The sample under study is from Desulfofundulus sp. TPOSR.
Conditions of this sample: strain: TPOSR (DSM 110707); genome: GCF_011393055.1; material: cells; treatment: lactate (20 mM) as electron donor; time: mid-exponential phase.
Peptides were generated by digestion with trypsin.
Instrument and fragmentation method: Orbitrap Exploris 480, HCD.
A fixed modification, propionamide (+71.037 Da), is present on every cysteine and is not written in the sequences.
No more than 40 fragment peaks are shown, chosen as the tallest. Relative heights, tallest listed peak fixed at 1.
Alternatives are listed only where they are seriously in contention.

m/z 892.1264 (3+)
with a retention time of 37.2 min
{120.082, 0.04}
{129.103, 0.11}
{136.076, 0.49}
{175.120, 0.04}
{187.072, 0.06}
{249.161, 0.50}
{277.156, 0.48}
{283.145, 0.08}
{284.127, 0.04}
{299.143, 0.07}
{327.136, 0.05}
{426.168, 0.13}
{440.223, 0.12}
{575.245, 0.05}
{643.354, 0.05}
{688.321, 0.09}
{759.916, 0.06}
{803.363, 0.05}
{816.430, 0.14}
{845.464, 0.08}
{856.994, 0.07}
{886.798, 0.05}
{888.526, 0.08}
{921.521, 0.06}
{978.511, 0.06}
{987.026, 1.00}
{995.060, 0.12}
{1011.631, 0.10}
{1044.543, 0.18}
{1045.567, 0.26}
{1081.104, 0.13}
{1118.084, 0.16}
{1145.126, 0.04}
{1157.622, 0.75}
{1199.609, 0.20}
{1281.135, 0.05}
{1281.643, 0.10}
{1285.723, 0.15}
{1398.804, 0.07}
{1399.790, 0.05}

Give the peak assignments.
120.08 → Imm-F
136.08 → Imm-Y
175.12 → y1
187.07 → GE internal
249.16 → a2
277.16 → b2
284.13 → PGE internal
299.14 → YY-CO internal
327.14 → YY internal
426.17 → YFD internal
440.22 → b3
643.35 → y12²⁺
845.46 → y15²⁺
888.53 → y8
978.51 → y18-NH3²⁺
987.03 → y18²⁺
1044.54 → y19²⁺
1118.08 → y20²⁺
1157.62 → y11
1199.61 → y21²⁺
1281.14 → y22²⁺
1281.64 → y22²⁺ M+1
1285.72 → y12
1398.80 → y13

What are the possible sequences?
IYYFDPGEYQLKPGDTVIVETAR (0.99)

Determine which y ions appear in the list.
y1, y8, y11, y12, y13, y15, y18, y19, y20, y21 and y22.

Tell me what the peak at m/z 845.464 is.
m/z 845.464 is labelled y15²⁺, which refers to the last 15 residues (YQLKPGDTVIVETAR), charge 2+.

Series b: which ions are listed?
b2 and b3.

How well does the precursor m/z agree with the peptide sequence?
+9.2 ppm, based on a calculated m/z of 892.1182.